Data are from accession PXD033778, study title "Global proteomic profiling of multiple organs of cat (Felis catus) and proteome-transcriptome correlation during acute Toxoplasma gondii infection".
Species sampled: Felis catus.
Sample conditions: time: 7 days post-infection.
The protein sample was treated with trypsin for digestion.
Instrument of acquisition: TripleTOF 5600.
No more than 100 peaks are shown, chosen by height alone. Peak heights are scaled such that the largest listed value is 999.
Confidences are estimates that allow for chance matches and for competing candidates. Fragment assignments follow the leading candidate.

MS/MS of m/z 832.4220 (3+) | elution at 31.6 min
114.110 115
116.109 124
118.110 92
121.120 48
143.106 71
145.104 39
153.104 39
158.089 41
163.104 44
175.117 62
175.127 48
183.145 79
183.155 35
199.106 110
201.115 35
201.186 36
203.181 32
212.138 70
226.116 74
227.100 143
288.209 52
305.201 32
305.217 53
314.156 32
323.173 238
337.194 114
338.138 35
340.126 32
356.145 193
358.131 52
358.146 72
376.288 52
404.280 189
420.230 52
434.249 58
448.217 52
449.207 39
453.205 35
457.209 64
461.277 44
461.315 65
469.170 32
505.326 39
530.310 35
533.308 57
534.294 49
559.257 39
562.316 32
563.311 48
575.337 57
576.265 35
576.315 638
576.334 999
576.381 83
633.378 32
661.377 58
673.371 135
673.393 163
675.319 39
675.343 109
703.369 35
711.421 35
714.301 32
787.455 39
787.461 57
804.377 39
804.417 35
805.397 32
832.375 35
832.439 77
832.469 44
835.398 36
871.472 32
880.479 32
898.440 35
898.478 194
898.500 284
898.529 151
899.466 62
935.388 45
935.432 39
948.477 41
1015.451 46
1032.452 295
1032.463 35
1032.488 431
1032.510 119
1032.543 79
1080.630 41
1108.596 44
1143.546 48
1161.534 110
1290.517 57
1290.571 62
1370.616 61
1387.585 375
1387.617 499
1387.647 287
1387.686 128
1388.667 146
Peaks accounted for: {"576.334": "b3", "1387.617": "y12", "1032.488": "y9", "898.500": "b6", "323.173": "internal PPQ", "356.145": "internal PEE", "404.280": "b1", "673.393": "b4", "116.109": "tag reporter", "114.110": "tag reporter", "1161.534": "y10", "675.343": "y6", "118.110": "tag reporter", "358.146": "internal EPM", "175.117": "y1", "1290.571": "y11", "1370.616": "y12-NH3", "533.308": "internal PPQPL", "305.217": "intact tag", "420.230": "internal PPQP", "448.217": "y4", "376.288": "a1", "121.120": "tag reporter", "1015.451": "y9-NH3", "559.257": "y5-NH3", "804.377": "y7", "935.432": "y8", "576.265": "y5", "338.138": "internal PEE-H2O", "880.479": "b6-H2O"}
Likeliest peptide: (+304.21)-VGDPPQPLPEEPMEVQGSER
Confidence: high, 99%
PTMs: an iTRAQ 8-plex tag on the N-terminus
Molecular formula: C100[13C]7H171N28[15N]O37S
Theoretical neutral mass: 2494.2317 Da
Species: Felis catus
Precursor neutral mass: 2494.244 Da